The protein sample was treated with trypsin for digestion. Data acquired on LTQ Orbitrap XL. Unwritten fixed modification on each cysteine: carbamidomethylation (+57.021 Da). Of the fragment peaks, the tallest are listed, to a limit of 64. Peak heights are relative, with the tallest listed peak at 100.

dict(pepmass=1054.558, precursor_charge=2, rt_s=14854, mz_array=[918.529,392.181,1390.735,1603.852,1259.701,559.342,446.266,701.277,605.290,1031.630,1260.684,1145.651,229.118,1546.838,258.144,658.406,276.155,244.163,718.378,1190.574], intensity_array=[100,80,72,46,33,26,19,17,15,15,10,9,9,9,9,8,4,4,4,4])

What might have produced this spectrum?
IDYLGGVMNNLPYVLAVEK - 0.99

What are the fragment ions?
918.529 is y8; 392.181 is b3; 1390.735 is y12; 1603.852 is y15; 1259.701 is y11; 559.342 is y5; 446.266 is y4; 1031.630 is y9; 1145.651 is y10; 229.118 is b2; 1546.838 is y14; 258.144 is y2-H2O; 658.406 is y6; 276.155 is y2; 718.378 is b7; 1190.574 is b11